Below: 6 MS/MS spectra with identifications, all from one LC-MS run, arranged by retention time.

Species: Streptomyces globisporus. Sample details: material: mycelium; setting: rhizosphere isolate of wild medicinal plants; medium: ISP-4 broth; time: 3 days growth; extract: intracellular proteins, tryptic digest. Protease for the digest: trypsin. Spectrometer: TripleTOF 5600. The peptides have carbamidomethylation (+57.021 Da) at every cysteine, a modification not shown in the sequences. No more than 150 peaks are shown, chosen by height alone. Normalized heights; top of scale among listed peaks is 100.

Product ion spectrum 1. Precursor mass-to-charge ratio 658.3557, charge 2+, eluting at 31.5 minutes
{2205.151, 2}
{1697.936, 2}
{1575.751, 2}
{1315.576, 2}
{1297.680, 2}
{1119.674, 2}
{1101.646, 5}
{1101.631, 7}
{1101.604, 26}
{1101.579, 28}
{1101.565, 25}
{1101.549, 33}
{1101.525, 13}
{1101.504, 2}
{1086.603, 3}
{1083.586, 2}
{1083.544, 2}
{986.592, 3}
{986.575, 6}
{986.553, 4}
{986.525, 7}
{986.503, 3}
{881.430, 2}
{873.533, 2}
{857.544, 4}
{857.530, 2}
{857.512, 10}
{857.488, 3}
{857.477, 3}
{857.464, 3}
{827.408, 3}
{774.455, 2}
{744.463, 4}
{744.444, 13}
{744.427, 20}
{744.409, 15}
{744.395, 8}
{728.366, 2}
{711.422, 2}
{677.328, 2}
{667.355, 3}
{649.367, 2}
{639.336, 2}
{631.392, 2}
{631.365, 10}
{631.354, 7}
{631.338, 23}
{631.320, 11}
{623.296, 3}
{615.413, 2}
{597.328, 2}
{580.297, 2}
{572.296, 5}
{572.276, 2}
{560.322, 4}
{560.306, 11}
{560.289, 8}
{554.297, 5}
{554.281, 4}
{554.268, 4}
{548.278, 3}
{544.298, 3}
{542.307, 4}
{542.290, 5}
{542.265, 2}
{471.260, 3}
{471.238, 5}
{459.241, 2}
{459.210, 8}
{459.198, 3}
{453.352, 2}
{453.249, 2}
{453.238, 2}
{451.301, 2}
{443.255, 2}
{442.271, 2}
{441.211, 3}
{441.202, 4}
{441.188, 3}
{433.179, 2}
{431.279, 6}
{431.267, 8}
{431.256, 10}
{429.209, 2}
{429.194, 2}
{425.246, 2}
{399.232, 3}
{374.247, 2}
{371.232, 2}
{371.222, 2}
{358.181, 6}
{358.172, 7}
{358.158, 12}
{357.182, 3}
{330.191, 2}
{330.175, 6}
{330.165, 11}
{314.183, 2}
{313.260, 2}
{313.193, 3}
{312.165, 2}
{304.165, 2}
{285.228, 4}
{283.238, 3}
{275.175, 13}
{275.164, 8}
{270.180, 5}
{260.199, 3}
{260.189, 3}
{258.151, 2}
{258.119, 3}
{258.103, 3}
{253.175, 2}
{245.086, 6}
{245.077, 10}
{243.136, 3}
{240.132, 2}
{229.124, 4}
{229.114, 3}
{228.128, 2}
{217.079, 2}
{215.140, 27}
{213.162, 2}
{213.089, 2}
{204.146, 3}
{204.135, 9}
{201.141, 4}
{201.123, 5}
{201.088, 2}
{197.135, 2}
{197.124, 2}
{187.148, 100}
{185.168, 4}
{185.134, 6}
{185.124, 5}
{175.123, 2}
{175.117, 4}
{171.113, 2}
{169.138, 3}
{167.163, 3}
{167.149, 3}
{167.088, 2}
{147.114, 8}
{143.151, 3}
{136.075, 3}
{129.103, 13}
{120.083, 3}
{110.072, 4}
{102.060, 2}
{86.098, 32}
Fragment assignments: 147.114 -> y1 +K | 204.135 -> y2 +G | 275.175 -> y3 +A | 374.247 -> y4 +V | 431.256 -> y5 +G | 560.306 -> y6 +E | 631.338 -> y7 +A | 744.427 -> y8 +L | 857.512 -> y9 +L | 986.553 -> y10 +E | 1101.579 -> y11 +D | 215.140 -> b2 +TI | 330.165 -> b3 +D | 459.210 -> b4 +E | 572.296 -> b5 +L | 129.103 -> y1-H2O | 542.290 -> y6-H2O | 1083.586 -> y11-H2O | 441.202 -> b4-H2O | 554.281 -> b5-H2O | 187.148 -> a2 | 544.298 -> a5 | 86.098 -> imm. L/I
Best hit: TIDELLAEGVAGK
Chance of being right: 0.99
Also possible: none in contention
Stretches of unproven order: T1-I2

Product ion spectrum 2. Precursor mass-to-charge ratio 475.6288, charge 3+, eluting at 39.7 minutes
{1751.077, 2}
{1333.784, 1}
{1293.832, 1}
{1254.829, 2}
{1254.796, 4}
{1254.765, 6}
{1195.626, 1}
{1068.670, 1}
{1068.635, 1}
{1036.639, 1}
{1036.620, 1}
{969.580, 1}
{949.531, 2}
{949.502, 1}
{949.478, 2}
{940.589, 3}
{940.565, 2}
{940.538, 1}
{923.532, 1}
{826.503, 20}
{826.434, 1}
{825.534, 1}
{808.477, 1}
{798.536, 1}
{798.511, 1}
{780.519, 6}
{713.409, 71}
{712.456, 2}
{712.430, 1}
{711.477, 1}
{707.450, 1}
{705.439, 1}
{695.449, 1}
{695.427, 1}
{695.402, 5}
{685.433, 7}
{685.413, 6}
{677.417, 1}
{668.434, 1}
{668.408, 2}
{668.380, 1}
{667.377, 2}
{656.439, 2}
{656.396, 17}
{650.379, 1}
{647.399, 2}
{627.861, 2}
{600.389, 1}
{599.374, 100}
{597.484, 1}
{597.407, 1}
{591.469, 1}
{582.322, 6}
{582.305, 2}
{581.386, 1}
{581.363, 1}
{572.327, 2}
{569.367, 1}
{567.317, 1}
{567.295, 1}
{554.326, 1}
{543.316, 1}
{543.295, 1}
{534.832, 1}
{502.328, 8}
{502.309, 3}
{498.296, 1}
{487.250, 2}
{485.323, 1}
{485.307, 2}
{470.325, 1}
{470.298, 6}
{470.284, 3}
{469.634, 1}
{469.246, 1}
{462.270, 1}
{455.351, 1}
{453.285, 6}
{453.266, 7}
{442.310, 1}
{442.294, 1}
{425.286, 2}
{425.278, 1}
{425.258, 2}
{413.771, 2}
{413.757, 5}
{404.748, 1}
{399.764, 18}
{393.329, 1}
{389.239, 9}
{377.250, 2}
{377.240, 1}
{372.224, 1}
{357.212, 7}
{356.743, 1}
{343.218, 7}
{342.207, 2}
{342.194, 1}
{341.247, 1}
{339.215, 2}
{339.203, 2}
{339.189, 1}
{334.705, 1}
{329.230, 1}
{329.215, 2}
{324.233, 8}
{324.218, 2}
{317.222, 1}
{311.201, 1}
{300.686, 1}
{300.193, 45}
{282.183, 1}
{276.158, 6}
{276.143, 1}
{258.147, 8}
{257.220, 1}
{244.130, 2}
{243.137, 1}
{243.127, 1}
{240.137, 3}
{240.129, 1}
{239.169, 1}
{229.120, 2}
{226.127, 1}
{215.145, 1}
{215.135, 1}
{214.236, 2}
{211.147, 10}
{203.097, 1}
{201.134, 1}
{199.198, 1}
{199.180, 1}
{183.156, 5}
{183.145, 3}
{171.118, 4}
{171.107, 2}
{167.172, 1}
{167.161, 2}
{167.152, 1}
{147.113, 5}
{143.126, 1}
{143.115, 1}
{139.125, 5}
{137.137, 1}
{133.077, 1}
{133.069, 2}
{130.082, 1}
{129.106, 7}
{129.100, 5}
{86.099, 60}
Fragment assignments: 147.113 -> y1 +K | 276.158 -> y2 +E | 389.239 -> y3 +L | 502.328 -> y4 +L | 599.374 -> y5 +P | 300.193 -> y5++ | 712.456 -> y6 +I | 825.534 -> y7 +L | 940.565 -> y8 +D | 1068.670 -> y9 +K | 534.832 -> y9++ | 1254.765 -> y11 +SV | 656.396 -> y12++ +G | 258.147 -> b3 +IGS | 357.212 -> b4 +V | 485.307 -> b5 +K | 713.409 -> b7 +DL | 826.503 -> b8 +I | 413.757 -> b8++ | 1036.620 -> b10 +PL | 581.363 -> y5-H2O | 695.427 -> y6-NH3 | 923.532 -> y8-NH3 | 462.270 -> y8-NH3++ | 647.399 -> y12-H2O++ | 240.137 -> b3-H2O | 339.203 -> b4-H2O | 582.322 -> b6-H2O | 695.402 -> b7-H2O | 808.477 -> b8-H2O | 404.748 -> b8-H2O++ | 453.285 -> b9-H2O++ | 143.115 -> a2 | 329.215 -> a4 | 798.511 -> a8 | 469.634 -> precursor-H2O+++ | 229.120 -> int DL | 244.130 -> int KD | 372.224 -> int GSVK | 470.298 -> int KDLI | 86.099 -> imm. L/I
Best hit: IGSVKDLIPLLEK
Chance of being right: 0.99
Also possible: none in contention
Stretches of unproven order: none

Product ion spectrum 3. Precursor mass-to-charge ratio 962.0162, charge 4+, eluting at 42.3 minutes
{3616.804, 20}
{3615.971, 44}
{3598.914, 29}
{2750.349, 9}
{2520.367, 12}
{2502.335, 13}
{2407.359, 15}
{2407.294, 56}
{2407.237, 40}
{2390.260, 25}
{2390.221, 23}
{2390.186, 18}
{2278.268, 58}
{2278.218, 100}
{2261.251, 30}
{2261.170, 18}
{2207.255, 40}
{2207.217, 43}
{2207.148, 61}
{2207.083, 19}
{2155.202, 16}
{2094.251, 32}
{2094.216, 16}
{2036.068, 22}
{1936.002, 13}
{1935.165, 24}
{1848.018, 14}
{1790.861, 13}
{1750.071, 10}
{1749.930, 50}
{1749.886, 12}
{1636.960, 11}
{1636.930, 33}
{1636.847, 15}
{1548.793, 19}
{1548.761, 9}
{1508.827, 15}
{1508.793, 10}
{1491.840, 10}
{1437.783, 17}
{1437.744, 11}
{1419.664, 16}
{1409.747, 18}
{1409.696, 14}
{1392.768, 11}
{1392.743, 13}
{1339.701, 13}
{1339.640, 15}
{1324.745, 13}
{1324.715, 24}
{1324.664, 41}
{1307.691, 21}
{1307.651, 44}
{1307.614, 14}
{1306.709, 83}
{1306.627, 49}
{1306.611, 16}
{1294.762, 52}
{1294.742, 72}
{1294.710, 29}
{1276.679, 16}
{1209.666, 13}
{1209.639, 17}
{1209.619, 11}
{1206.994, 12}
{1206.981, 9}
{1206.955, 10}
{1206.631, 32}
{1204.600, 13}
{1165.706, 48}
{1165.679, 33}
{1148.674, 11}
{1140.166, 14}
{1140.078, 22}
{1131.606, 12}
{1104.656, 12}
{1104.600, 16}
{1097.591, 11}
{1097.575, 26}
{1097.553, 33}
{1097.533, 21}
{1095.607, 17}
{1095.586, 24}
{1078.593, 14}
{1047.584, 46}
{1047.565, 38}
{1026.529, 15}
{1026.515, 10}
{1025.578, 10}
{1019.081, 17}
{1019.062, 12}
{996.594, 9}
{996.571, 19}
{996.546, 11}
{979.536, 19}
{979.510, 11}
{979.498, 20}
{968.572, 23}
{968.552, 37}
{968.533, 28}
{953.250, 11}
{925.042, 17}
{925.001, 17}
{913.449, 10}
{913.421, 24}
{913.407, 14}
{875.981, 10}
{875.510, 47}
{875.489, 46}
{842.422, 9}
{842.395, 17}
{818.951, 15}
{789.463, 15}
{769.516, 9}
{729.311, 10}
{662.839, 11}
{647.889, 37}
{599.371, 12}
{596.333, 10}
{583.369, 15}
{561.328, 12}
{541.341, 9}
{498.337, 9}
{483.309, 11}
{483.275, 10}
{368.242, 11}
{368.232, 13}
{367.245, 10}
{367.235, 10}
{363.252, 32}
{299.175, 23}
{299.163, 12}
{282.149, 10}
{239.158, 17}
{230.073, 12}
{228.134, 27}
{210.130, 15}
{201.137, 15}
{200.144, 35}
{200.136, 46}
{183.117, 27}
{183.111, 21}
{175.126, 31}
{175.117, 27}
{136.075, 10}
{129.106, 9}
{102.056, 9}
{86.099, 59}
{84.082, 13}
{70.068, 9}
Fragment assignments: 175.117 -> y1 +R | 498.337 -> y4 +LPL | 1165.706 -> y10 | 1294.742 -> y11 +E | 647.889 -> y11++ | 1409.747 -> y12 +D | 1508.827 -> y13 +V | 1636.930 -> y14 +Q | 818.951 -> y14++ | 875.489 -> y15++ +I | 925.042 -> y16++ +V | 968.552 -> y17++ +S | 1019.081 -> y18++ +T | 1047.584 -> y19++ +G | 1104.600 -> y20++ +N | 1206.631 -> y33+++ | 228.134 -> b2 +QV | 299.175 -> b3 +A | 996.546 -> b9 | 1095.607 -> b10 +V | 1209.666 -> b11 +N | 1324.664 -> b12 +D | 662.839 -> b12++ | 1437.783 -> b13 +L | 367.245 -> y3-H2O | 368.232 -> y3-NH3 | 1148.674 -> y10-NH3 | 1392.743 -> y12-NH3 | 1491.840 -> y13-NH3 | 1095.586 -> y20-H2O++ | 2261.251 -> y21-H2O | 1131.606 -> y21-NH3++ | 2390.260 -> y22-H2O | 282.149 -> b3-NH3 | 979.536 -> b9-NH3 | 1078.593 -> b10-NH3 | 596.333 -> b11-H2O++ | 1307.651 -> b12-NH3 | 1548.793 -> b14-H2O | 1209.639 -> b23-H2O++ | 200.136 -> a2 | 70.068 -> imm. P | 86.099 -> imm. L/I | 102.056 -> imm. E | 201.137 -> a2 13C | 1206.955 -> y33+++ 13C
Best hit: QVALALRDEVNDLEANGTSVIQVDEPALRETLPLR
Chance of being right: 0.99
Also possible: none in contention
Stretches of unproven order: Q1-V2, L4-E9, E14-A15, P26-T31, L32-L34

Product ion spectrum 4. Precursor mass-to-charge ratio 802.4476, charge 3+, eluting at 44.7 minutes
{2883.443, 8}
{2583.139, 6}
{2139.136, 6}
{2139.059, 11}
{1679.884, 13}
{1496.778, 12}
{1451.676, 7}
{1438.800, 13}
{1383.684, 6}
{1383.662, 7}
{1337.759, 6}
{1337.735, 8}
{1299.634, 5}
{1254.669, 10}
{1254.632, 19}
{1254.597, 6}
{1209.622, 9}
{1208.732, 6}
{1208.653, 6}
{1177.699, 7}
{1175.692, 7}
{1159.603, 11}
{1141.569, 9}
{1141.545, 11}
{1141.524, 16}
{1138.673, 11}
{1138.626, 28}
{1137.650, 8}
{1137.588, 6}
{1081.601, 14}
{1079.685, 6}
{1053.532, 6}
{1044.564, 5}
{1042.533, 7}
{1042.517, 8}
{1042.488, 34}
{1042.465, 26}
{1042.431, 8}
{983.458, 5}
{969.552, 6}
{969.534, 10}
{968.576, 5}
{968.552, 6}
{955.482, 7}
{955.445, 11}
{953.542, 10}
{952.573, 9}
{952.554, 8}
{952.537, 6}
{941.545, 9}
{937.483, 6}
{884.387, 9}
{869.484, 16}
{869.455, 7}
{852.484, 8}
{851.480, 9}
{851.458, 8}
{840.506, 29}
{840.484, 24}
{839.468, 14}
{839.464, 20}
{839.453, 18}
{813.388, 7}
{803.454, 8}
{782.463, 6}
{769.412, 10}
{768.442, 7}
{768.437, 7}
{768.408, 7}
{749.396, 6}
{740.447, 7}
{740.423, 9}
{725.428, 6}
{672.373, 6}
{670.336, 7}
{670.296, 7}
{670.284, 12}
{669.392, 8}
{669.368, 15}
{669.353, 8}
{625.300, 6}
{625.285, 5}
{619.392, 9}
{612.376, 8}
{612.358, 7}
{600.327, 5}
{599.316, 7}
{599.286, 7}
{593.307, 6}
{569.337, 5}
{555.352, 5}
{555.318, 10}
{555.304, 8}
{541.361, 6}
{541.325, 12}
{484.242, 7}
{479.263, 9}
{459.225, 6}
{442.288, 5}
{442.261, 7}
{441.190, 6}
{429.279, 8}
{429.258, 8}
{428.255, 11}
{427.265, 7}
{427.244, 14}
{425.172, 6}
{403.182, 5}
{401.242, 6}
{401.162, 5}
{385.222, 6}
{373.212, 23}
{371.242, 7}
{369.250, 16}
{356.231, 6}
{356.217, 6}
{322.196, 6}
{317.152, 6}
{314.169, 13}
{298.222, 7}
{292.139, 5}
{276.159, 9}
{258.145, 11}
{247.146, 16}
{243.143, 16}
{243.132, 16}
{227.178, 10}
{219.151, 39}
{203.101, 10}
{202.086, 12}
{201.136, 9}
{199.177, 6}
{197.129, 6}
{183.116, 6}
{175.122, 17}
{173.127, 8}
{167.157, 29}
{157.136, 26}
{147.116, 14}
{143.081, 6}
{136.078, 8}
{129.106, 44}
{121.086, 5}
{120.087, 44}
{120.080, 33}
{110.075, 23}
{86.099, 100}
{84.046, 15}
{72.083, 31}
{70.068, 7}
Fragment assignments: 175.122 -> y1 +R | 619.392 -> y5 | 782.463 -> y6 +Y | 839.468 -> y7 +G | 952.554 -> y8 +I | 1137.650 -> y10 +GQ | 555.318 -> b5 | 669.368 -> b6 +N | 768.437 -> b7 +V | 869.484 -> b8 +T | 968.552 -> b9 +V | 851.480 -> b8-H2O | 555.304 -> b11-NH3++ | 258.145 -> int VTG | 401.242 -> int VTVT | 70.068 -> imm. P | 72.083 -> imm. V | 86.099 -> imm. L/I | 120.080 -> imm. F | 136.078 -> imm. Y | 852.484 -> b8-H2O 13C | 969.552 -> b9 13C
Best hit: TRTPVNVTVTGAAGQIGYALLFR
Chance of being right: 0.90
Also possible: none in contention
Stretches of unproven order: T1-V5, T10-A13, G14-Q15, A19-F22

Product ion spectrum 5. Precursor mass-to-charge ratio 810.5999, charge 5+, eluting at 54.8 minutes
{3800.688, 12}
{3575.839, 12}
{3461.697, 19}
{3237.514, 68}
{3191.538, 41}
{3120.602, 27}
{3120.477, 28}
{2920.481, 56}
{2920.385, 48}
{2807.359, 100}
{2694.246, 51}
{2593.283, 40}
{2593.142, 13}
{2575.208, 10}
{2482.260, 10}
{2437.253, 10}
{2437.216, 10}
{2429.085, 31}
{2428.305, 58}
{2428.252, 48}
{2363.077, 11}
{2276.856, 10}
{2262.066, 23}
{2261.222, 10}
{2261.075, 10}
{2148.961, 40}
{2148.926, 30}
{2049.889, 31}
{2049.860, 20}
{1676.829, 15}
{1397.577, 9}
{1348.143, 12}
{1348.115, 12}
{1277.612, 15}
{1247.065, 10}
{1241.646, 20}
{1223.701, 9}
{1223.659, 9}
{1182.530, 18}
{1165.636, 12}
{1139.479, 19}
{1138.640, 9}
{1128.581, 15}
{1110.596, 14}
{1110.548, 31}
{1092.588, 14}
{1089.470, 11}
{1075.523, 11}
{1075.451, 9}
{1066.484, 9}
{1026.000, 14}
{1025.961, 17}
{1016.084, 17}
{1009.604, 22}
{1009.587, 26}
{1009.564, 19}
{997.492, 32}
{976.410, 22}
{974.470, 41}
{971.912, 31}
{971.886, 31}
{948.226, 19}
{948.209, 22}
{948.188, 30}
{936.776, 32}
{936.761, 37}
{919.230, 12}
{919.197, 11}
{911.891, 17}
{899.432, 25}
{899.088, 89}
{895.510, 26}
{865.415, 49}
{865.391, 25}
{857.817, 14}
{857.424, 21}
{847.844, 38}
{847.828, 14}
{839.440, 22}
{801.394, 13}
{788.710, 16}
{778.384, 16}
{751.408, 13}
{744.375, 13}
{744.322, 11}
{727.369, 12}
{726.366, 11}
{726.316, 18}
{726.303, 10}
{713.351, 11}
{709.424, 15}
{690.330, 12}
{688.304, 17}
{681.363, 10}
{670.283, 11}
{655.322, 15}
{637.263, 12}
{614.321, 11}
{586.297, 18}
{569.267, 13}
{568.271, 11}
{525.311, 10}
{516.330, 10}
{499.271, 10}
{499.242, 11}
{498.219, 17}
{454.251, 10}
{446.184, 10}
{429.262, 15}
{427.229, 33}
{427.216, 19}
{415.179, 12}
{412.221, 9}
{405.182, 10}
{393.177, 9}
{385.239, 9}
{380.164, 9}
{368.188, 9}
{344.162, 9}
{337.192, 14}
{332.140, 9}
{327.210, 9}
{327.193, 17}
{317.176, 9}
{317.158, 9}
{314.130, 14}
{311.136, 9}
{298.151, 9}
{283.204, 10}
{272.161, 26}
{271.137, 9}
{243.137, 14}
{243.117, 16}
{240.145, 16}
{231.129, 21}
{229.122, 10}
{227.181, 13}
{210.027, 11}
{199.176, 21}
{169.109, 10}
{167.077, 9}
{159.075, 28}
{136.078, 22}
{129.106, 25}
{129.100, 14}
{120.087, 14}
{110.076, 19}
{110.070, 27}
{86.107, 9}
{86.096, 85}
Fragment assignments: 380.164 -> y3 +HSH | 688.304 -> y7 | 1139.479 -> y12 | 1397.577 -> y14 +EE | 847.844 -> y17++ +PAE | 911.891 -> y18++ +K | 976.410 -> y19++ +E | 1025.961 -> y20++ +V | 1182.530 -> y23++ +TLV | 788.710 -> y23+++ | 1247.065 -> y24++ +E | 865.391 -> y25+++ +T | 1348.115 -> y26++ +T | 899.088 -> y26+++ | 936.776 -> y27+++ +L | 974.470 -> y28+++ +L | 159.075 -> b2 +SA | 272.161 -> b3 +L | 857.424 -> b9 | 1128.581 -> b12 +ASL | 1241.646 -> b13 +L | 670.283 -> y7-H2O | 1066.484 -> y21-H2O++ | 498.219 -> b5-NH3 | 568.271 -> b6-H2O | 569.267 -> b6-NH3 | 839.440 -> b9-H2O | 997.492 -> b11-H2O | 1110.596 -> b12-H2O | 1223.659 -> b13-H2O | 86.096 -> imm. L/I | 110.070 -> imm. H
Best hit: SALENAASIASLLLTTETLVVEKPAEEEADAGHGGHGHSH
Chance of being right: 0.90
Also possible: none in contention
Stretches of unproven order: S1-A2, E4-I9, A10-L12, T18-V20, P24-E26, A29-H33, G34-G37, H38-H40

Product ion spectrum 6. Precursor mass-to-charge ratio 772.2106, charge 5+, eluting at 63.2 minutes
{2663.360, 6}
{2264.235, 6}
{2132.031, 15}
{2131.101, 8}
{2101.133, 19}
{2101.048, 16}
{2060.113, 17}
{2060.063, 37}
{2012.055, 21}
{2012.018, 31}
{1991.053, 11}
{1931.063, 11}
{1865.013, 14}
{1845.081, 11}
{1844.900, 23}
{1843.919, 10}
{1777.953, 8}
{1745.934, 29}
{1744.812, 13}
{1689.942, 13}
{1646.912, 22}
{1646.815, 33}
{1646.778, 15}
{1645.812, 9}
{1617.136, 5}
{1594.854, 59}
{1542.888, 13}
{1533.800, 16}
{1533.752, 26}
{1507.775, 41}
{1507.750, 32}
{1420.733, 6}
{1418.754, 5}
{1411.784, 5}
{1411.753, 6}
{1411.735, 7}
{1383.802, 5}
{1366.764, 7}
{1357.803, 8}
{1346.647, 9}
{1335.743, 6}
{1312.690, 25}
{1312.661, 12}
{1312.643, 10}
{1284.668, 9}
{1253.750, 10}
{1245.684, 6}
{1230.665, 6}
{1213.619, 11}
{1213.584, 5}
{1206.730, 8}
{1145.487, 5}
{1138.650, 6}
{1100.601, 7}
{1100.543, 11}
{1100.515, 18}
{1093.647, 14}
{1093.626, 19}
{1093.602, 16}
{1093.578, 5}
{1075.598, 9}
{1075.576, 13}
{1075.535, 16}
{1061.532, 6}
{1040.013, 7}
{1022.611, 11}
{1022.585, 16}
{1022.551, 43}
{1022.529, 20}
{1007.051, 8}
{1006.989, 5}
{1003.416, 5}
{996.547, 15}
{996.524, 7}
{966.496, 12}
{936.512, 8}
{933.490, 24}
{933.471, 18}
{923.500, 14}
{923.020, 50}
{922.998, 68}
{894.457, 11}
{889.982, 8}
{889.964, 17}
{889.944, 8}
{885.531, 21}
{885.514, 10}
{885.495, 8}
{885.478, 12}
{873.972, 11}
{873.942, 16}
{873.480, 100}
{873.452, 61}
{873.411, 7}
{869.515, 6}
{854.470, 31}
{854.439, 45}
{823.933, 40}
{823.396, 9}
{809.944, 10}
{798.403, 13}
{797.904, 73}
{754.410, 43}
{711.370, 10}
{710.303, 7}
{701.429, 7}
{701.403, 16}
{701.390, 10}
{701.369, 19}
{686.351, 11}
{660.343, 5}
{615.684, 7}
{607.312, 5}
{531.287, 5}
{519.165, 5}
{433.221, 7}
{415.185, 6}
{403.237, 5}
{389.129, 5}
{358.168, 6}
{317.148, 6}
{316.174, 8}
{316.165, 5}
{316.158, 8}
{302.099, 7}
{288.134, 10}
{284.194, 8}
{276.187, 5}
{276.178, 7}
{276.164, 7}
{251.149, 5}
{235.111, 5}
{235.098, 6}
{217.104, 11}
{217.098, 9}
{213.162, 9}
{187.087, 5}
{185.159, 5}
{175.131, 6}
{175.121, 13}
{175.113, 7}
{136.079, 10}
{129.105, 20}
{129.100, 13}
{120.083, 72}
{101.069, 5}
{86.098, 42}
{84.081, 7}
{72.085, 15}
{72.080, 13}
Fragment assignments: 175.121 -> y1 +R | 403.237 -> y3 +ID | 701.390 -> y6 +GLQ | 885.514 -> y8 +IA | 1022.585 -> y9 +H | 1093.602 -> y10 +A | 1335.743 -> y12 +EL | 1507.775 -> y14 +GD | 754.410 -> y14++ | 797.904 -> y15++ +S | 854.470 -> y16++ +L | 889.982 -> y17++ +A | 933.490 -> y18++ +S | 531.287 -> b5 | 660.343 -> b6 +E | 1418.754 -> b12 | 1533.752 -> b13 +D | 823.933 -> b14++ +L | 1745.934 -> b15 +V | 873.452 -> b15++ | 922.998 -> b16++ +V | 996.524 -> b17++ +F | 1075.576 -> b19++ +SA | 1075.598 -> y10-H2O | 288.134 -> b3-H2O | 701.369 -> b12-NH3++ | 302.099 -> int GDE | 389.129 -> int SGDE | 415.185 -> int GDEL | 72.080 -> imm. V | 84.081 -> imm. K-NH3 | 86.098 -> imm. L/I | 120.083 -> imm. F | 798.403 -> y15++ 13C | 923.500 -> b16++ 13C
Best hit: ASFKPEFINRLDDLVVFSALSGDELAHIAGLQIDR
Chance of being right: 0.90
Also possible: none in contention
Stretches of unproven order: A1-P5, F7-D12, G22-D23, E24-L25, I28-A29, G30-Q32, I33-D34